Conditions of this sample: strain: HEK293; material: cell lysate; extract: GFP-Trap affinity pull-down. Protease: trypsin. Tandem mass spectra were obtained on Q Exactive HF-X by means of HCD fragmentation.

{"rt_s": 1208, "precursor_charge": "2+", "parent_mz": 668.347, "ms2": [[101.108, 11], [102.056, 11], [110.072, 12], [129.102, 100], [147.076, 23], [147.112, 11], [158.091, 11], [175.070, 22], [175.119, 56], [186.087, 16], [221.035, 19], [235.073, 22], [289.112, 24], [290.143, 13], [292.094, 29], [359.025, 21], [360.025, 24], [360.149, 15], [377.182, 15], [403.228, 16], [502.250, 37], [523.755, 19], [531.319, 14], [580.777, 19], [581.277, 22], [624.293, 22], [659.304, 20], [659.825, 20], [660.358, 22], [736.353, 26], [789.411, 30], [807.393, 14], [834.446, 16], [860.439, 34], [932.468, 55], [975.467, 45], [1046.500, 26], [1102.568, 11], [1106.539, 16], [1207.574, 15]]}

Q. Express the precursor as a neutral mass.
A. 1334.679 Da, which is the difference m/z − 1.00728 multiplied by 2.

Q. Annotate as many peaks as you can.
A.
147.112,y1
502.250,y4
736.353,y6
807.393,y7
1106.539,y10
1207.574,y11
834.446,b8
129.102,y1-18
101.108,a1
659.825,p-17^2+
102.056,immonium E
110.072,immonium H

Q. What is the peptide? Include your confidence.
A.
* KTADLAPHPEEK [0.99]
Probably co-isolated: SSNADAEEKLDR (2+), giving b2 175.070, y1 175.119, b3 289.112, y2 290.143, b4 360.149, y3 403.228, y4 531.319, y5 660.358, y7 860.439, y8 975.467, y9 1046.500